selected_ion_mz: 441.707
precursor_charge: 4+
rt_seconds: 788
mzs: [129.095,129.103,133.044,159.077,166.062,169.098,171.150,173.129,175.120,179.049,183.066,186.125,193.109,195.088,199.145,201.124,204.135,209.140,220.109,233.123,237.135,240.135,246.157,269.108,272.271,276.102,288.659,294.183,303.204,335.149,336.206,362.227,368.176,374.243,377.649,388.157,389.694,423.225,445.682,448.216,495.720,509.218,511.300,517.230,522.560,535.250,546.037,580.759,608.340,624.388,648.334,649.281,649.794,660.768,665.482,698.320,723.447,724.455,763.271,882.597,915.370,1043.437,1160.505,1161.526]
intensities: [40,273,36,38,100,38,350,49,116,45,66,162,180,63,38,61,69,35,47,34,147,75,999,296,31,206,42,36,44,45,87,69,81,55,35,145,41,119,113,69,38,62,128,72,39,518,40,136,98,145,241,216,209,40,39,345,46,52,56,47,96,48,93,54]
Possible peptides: {"VVHMHGAC[+57.0215]SHLSSDAR": 0.99}
Mods: carbamidomethylation on C8; Formula: C71H114N26O23S2; Intensity explained: 53%; Cleavages seen: 9 of 15; Residues the ladder does not order: G6-H10, S13-D14
Marked peaks:
* 246.157 = y2
* 535.250 = y5
* 171.150 = a2
* 269.108 = int HM
* 648.334 = y6
* 649.281 = y12²⁺
* 649.794 = b12-H2O²⁺
* 237.135 = int VH
* 580.759 = y11²⁺
* 175.120 = y1
* 1160.505 = y11
* 336.206 = b3
* 368.176 = int VHM
* 517.230 = y5-H2O
* 448.216 = y4
* 195.088 = int HG
* 201.124 = int LS
* 173.129 = int LS-CO
* 522.560 = y14³⁺
* 199.145 = b2
* 133.044 = imm(C(cam))
* 209.140 = int VH-CO

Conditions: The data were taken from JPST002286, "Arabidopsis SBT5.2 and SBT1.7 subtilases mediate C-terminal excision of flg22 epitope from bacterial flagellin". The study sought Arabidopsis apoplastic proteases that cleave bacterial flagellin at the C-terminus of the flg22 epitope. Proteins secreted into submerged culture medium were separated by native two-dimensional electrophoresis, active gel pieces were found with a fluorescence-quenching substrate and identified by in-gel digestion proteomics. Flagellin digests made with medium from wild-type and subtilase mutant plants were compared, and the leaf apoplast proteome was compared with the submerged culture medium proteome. Conditions of this sample: organism: Arabidopsis thaliana; strain: Columbia; material: submerged culture medium; genotype: wild type; medium: B5 liquid medium with 1% sucrose; extract: Lys-C/trypsin digest. enzyme=trypsin. Run on Q Exactive, fragmented with HCD.